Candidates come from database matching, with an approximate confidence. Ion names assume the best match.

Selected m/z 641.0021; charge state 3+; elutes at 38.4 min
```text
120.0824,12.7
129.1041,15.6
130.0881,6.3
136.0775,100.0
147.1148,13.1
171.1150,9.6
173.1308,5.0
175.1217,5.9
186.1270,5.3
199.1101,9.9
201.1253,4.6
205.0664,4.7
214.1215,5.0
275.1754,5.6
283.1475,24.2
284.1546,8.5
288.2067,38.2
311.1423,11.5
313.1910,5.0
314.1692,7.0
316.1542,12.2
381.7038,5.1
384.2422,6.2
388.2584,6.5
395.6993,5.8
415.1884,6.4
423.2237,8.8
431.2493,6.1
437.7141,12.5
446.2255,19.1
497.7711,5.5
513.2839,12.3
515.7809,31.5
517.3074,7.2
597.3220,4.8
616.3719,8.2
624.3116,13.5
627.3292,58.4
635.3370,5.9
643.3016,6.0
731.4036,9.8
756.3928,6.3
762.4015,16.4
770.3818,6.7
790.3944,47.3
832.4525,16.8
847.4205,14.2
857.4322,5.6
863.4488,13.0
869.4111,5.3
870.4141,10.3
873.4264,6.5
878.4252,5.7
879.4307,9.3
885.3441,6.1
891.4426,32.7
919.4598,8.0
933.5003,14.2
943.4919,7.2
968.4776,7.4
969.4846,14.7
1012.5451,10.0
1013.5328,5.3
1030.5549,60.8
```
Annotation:
147.1148	y1 +K
275.1754	y2 +Q
388.2584	y3 +L
517.3074	y4 +E
616.3719	y5 +V
731.4036	y6 +D
832.4525	y7 +T
933.5003	y8 +T
1030.5549	y9 +P
515.7809	y9++
384.2422	b3 +RIN
513.2839	b4 +E
627.3292	b5 +N
314.1692	b5++
790.3944	b6 +Y
395.6993	b6++
891.4426	b7 +T
446.2255	b7++
129.1041	y1-H2O
130.0881	y1-NH3
1012.5451	y9-H2O
1013.5328	y9-NH3
873.4264	b7-H2O
437.7141	b7-NH3++
879.4307	b15-NH3++
762.4015	a6
863.4488	a7
171.1150	internal TP-CO
199.1101	internal TP
316.1542	internal TDV
415.1884	internal PTTD
643.3016	internal PTTDVE
136.0775	imm. Y
Ranked matches:
1. RINENYTPTTDVELQK (confidence 99%)
PTMs: none | Chemical formula: C82H133N23O30 | Calculated mass: 1919.9589 Da | Mass error: +13.3 ppm | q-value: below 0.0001

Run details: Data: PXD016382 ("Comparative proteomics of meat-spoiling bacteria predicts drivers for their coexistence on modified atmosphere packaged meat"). Recorded for this sample: material: bacterial cells; medium: meat simulation medium; time: exponential growth phase. Digest: trypsin. Acquisition details: instrument Q Exactive HF-X, fragmentation HCD.